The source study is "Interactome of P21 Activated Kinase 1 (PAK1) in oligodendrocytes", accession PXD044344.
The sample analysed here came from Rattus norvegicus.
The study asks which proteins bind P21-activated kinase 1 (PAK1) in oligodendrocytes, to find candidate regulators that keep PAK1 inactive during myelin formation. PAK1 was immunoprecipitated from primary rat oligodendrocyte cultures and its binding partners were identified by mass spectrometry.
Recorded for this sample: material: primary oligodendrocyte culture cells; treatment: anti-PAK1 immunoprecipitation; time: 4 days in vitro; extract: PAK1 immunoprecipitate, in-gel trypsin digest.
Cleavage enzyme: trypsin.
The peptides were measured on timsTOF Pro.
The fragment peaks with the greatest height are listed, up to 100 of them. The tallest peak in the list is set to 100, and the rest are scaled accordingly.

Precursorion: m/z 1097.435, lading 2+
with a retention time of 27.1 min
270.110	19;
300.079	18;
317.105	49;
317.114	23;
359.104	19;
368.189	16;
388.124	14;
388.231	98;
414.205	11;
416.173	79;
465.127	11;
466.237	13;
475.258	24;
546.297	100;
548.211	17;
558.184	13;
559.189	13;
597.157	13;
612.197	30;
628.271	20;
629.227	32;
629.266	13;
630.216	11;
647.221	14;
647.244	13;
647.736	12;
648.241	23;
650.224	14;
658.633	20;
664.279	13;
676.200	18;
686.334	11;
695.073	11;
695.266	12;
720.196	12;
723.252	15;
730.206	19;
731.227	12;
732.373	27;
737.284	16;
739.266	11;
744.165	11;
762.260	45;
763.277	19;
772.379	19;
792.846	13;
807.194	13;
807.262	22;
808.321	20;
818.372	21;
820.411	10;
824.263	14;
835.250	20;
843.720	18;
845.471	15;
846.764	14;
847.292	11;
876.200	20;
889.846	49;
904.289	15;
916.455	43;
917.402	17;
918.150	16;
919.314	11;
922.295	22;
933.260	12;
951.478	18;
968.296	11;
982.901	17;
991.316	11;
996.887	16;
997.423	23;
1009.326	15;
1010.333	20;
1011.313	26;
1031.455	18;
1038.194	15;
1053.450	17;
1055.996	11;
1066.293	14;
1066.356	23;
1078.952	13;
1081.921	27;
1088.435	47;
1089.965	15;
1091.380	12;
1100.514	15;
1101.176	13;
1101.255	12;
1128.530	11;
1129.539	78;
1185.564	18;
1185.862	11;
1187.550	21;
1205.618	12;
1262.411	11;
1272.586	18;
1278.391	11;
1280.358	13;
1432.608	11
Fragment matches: 388.231: y3 +VNR, 475.258: y4 +S, 546.297: y5 +A, 732.373: y6 +W, 916.455: y8 +PS, 1128.530: y10 +PD, 1185.564: y11 +G, 1272.586: y12 +S, 1432.608: y13 +C(cam), 889.846: y16++ +C(cam)AD, 996.887: y18++ +DV, 317.105: b3 +SND, 416.173: b4 +V, 647.244: b6 +C(cam)A, 762.260: b7 +D, 922.295: b8 +C(cam), 1009.326: b9 +S, 1066.356: b10 +G, 628.271: y12-NH3++, 300.079: b3-NH3, 558.184: b5-H2O, 559.189: b5-NH3, 629.227: b6-H2O, 630.216: b6-NH3, 904.289: b8-H2O, 991.316: b9-H2O, 1088.435: p-H2O++
Match: SNDVC(cam)ADC(cam)SGPDPSWASVNR
Match confidence: 99%
Alternatives: none
Modified residues: carbamidomethylation on C5 and carbamidomethylation on C8
Elemental formula: C87H132N28O35S2
Protein match: ARF GTPase-activating protein GIT2 (Git2, Q66H91)
Organism: Rattus norvegicus
Neutral mass: 2192.855 Da